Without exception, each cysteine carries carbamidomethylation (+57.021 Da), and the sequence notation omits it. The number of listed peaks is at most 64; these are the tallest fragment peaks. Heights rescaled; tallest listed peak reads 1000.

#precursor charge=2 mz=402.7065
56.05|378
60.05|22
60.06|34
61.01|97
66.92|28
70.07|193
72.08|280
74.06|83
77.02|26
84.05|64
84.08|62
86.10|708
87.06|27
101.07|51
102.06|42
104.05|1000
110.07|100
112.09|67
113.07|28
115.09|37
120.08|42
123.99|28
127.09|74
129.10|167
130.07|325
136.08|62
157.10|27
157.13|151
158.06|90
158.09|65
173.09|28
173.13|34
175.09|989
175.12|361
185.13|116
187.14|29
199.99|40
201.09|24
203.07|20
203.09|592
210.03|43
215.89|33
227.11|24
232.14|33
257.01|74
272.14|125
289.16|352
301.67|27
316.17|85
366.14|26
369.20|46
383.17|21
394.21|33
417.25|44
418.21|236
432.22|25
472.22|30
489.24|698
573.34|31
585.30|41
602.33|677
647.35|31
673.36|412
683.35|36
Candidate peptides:
#1 MALAENR - 99%
Elemental formula: C32H57N11O11S
Mass error: +3.1 ppm
Matched intensity: 71%
Bonds covered: 6 of 6
Protein match: Outer membrane protein OprM (oprM, A0A0S4KS28)
Observed mass: 803.398 Da
Stretches of unproven order: none
Ions assigned:
immonium E-H2O: 84.05
immonium L/I: 86.10
immonium N: 87.06
immonium E: 102.06
immonium M: 104.05
immonium R-NH3: 112.09
internal AL-CO: 157.13
y1-NH3: 158.09
internal AE-CO: 173.09
a2: 175.09
y1: 175.12
internal AL: 185.13
internal AE: 201.09
b2: 203.09
y2-NH3: 272.14
y2: 289.16
y5++: 301.67
b3: 316.17
y3: 418.21
y4-NH3: 472.22
y4: 489.24
y5-NH3: 585.30
y5: 602.33
y6: 673.36

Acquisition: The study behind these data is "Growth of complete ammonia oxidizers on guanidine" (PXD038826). Species: Candidatus Nitrospira inopinata. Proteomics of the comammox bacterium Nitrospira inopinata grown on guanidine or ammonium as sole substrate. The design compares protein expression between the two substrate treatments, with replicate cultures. Digest: trypsin. The peptide ions were fragmented by HCD; the mass spectrometer was Q Exactive HF.